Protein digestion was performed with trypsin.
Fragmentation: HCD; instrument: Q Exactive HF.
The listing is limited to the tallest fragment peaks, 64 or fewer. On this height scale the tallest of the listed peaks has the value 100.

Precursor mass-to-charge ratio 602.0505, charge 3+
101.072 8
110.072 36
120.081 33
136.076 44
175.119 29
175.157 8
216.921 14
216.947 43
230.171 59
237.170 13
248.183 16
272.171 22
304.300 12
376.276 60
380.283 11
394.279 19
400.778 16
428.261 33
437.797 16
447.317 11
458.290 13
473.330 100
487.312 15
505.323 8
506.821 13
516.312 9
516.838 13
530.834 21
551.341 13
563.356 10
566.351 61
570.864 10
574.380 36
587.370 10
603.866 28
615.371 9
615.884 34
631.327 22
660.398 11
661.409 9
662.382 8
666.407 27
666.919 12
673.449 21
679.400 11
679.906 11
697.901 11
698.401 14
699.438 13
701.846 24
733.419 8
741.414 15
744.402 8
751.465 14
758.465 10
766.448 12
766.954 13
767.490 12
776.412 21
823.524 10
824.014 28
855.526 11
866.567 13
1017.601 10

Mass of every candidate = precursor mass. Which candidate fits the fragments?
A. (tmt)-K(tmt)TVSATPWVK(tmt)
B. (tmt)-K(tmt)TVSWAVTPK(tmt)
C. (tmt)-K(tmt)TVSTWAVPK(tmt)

(B)
Matched fragment ions of the b and y series: 5 for A, 12 for B and 7 for C.

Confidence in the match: secure, 99%
Peaks accounted for:
y1: 376.276
y2: 473.330
y2^2: 237.170
y3: 574.380
y4: 673.449
y7: 1017.601
b3^2: 394.279
b4^2: 437.797
b5^2: 530.834
b6^2: 566.351
b7^2: 615.884
b8^2: 666.407
whole tag: 230.171